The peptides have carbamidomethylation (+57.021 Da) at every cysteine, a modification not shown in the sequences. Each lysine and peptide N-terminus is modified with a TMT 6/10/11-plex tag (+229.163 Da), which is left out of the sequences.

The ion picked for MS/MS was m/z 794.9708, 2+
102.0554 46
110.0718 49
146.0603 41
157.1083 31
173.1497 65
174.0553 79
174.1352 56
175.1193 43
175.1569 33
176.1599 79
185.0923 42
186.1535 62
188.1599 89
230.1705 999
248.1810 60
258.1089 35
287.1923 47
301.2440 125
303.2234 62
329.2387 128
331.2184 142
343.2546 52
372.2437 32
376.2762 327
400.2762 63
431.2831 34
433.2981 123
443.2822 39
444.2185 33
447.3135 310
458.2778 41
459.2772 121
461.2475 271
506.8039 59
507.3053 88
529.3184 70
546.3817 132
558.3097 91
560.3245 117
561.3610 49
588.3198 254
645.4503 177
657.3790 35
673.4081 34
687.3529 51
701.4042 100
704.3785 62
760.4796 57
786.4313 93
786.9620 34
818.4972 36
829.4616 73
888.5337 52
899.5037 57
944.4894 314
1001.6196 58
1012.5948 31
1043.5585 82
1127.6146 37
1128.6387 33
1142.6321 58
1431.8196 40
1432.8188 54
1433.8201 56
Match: TQELQDVVAK, probability 0.99
Mods: only the fixed ones; Molecular formula: C64[13C]8H123N15[15N]2O22; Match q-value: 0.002; Species: Mus musculus; Termini: one end was not made by the enzyme; Order not shown by the fragments: none
Peak annotations: 230.1705 -> whole tag, 376.2762 -> y_1+, 944.4894 -> b_6+, 447.3135 -> y_2+, 588.3198 -> b_3+, 645.4503 -> y_4+, 331.2184 -> b_1+, 546.3817 -> y_3+, 459.2772 -> b_2+, 560.3245 -> a_3+, 701.4042 -> b_4+, 1043.5585 -> b_7+, 829.4616 -> b_5+, 303.2234 -> a_1+, 1001.6196 -> y_7+, 1142.6321 -> b_8+, 760.4796 -> y_5+, 888.5337 -> y_6+, 102.0554 -> imm. E, 431.2831 -> a_2+, 673.4081 -> a_4+

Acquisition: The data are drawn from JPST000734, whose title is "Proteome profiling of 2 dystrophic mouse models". The sample is from Mus musculus. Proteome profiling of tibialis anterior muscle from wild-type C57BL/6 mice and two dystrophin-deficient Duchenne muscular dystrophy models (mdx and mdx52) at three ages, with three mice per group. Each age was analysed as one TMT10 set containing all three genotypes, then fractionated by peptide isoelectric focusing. Conditions of this sample: strain: C57BL/6 background; material: tibialis anterior muscle; health: mixed: healthy and Duchenne muscular dystrophy models; multiplexed genotypes: wild type, mdx, mdx52 (3 mice each); fraction: IEF fraction 39. The digest was prepared with trypsin. Instrument: Q Exactive; fragmentation: HCD.